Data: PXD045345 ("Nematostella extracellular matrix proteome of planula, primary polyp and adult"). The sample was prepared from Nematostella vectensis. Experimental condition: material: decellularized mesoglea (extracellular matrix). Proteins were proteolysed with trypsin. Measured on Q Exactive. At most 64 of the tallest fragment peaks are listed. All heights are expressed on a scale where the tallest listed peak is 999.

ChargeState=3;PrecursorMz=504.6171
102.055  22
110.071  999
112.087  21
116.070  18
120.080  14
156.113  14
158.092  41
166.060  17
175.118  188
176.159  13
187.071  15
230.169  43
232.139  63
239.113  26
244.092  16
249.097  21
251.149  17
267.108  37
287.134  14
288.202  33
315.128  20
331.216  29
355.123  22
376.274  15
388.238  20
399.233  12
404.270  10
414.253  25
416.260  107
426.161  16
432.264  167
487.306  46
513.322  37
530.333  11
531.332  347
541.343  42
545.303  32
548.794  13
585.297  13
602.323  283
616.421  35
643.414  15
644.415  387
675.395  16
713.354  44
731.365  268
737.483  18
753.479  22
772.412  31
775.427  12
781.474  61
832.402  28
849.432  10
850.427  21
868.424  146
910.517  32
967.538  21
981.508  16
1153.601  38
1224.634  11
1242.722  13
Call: [TMT6plex]-TTVLHEGEGAIR 99%
Mods: a TMT 6/10/11-plex tag on the N-terminus | Chemical formula: C62[13C]4H111N18[15N]O21 | Calculated mass: 1510.8306 Da | Error: -0.8 ppm | Share of listed intensity explained: 88% | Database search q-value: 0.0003 | Protein match: Vacuolar protein sorting-associated protein 41 homolog (NEMVEDRAFT_v1g184544, A7S1I7) | Organism: Nematostella vectensis
Peak annotations:
102.055  22 "imm(E)"
110.071  999 "imm(H)"
112.087  21 "imm(R-NH3)"
116.070  18 "?"
120.080  14 "?"
156.113  14 "?"
158.092  41 "y1-NH3"
166.060  17 "?"
175.118  188 "y1"
176.159  13 "?"
187.071  15 "int. EG"
230.169  43 "whole tag"
232.139  63 "?"
239.113  26 "int. HE-CO"
244.092  16 "int. GEG"
249.097  21 "int. HE-H2O"
251.149  17 "int. LH"
267.108  37 "int. HE"
287.134  14 "?"
288.202  33 "y2"
315.128  20 "int. GEGA"
331.216  29 "b1"
355.123  22 "?"
376.274  15 "?"
388.238  20 "?"
399.233  12 "y4-NH3"
404.270  10 "a2"
414.253  25 "b2-H2O"
416.260  107 "y4"
426.161  16 "?"
432.264  167 "b2"
487.306  46 "?"
513.322  37 "b3-H2O"
530.333  11 "?"
531.332  347 "b3"
541.343  42 "?"
545.303  32 "y5"
548.794  13 "b8++"
585.297  13 "y6-NH3"
602.323  283 "y6"
616.421  35 "a4"
643.414  15 "?"
644.415  387 "b4"
675.395  16 "?"
713.354  44 "y7-H2O"
731.365  268 "y7"
737.483  18 "?"
753.479  22 "a5"
772.412  31 "?"
775.427  12 "?"
781.474  61 "b5"
832.402  28 "?"
849.432  10 "?"
850.427  21 "?"
868.424  146 "y8"
910.517  32 "b6"
967.538  21 "b7"
981.508  16 "y9"
1153.601  38 "b9"
1224.634  11 "b10"
1242.722  13 "?"